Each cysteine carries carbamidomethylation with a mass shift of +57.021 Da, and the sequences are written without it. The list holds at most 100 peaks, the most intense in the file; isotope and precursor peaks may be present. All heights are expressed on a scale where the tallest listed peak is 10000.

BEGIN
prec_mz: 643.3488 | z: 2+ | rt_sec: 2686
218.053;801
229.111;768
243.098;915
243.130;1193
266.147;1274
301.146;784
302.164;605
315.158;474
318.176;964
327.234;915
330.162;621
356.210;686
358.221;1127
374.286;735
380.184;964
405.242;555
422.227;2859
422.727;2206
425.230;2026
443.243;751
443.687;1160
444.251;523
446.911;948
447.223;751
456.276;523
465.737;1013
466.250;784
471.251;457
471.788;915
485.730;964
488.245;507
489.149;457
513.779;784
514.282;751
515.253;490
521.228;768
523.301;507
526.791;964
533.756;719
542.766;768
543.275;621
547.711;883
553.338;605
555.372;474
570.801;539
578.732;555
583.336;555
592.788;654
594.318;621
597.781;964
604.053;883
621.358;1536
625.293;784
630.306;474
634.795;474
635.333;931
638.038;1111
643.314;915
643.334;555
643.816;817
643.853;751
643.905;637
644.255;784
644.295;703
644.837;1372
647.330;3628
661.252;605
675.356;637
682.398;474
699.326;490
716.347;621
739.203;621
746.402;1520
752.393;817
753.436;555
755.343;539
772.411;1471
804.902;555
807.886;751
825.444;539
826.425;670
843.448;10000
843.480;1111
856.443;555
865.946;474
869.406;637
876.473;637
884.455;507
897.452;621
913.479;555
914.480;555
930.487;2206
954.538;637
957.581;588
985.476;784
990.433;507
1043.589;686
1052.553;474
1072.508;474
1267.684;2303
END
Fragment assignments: 318.176 -> y(3) +NGK; 447.223 -> y(4) +E; 647.330 -> y(6) +SL; 746.402 -> y(7) +V; 843.448 -> y(8) +P; 422.227 -> y(8)^2; 930.487 -> y(9) +S; 465.737 -> y(9)^2; 1043.589 -> y(10) +L; 243.130 -> b(2) +EL; 356.210 -> b(3) +L; 443.243 -> b(4) +S; 301.146 -> y(3)-NH3; 543.275 -> y(5)-NH3; 630.306 -> y(6)-NH3; 315.158 -> y(6)-H2O^2; 825.444 -> y(8)-H2O; 826.425 -> y(8)-NH3; 913.479 -> y(9)-NH3; 513.779 -> y(10)-NH3^2; 425.230 -> b(4)-H2O; 621.358 -> b(6)-H2O; 330.162 -> internal SLE; 422.727 -> y(8)^2+i; 514.282 -> y(10)-NH3^2+i; 914.480 -> y(9)-NH3+i
Ranking: {"ELLSPVSLENGK": "99%"}
Mods: none
Calculated monoisotopic mass: 1284.6925 Da
Precursor error: -7.4 ppm
Backbone bonds with an ion: 7 of 11
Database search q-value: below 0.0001
Neutral mass: 1284.683 Da
Residues the ladder does not order: E1-L2, S7-L8, N10-K12

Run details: Protease for the digest: trypsin.